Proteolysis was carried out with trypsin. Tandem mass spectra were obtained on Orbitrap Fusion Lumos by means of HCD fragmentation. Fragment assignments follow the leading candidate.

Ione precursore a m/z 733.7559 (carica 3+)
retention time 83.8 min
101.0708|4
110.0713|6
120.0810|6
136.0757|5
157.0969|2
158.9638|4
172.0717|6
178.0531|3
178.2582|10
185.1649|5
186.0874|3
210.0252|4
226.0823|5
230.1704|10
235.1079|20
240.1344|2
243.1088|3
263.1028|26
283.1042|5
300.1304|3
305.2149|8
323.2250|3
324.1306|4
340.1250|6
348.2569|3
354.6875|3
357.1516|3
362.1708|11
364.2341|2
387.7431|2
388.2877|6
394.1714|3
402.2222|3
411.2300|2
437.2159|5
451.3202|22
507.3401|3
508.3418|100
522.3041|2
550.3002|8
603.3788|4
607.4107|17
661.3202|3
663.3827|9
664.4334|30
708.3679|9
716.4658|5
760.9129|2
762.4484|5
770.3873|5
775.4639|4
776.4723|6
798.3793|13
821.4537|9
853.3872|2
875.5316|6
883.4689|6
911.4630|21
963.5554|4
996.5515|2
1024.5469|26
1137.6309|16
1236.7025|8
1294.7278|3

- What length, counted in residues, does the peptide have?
  It contains 18 residues.

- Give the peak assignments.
    451.3202 y1 +K(tmtpro)
  508.3418 y2 +G
  607.4107 y3 +V
  664.4334 y4 +G
  963.5554 y7 +GNQ
  263.1028 b2 +DF
  362.1708 b3 +V
  661.3202 b6 +LGE
  798.3793 b7 +H
  911.4630 b8 +L
  1024.5469 b9 +L
  1137.6309 b10 +L
  1236.7025 b11 +V
  775.4639 y5-17
  235.1079 a2
  770.3873 a7
  883.4689 a8
  996.5515 a9
  157.0969 internal VG
  172.0717 internal GN
  186.0874 internal QG
  243.1088 internal NQ
  300.1304 internal GNQ
  324.1306 internal GEH
  357.1516 internal GNQG
  364.2341 internal HLL
  437.2159 internal LGEH
  101.0708 imm(Q)
  110.0713 imm(H)
  120.0810 imm(F)
  305.2149 intact tag

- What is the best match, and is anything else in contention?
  {"DFVLGEHLLLVGNQGVGK(tmtpro)": "99%"}

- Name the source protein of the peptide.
  von Willebrand factor A domain-containing protein 8 (Vwa8, Q8CC88), residues 769 to 786.

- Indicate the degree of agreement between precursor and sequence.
  The error is +3.4 ppm, given a calculated m/z of 733.7534.

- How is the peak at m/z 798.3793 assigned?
  For m/z 798.3793, the assignment is b7: the first 7 residues (DFVLGEH), charge 1+.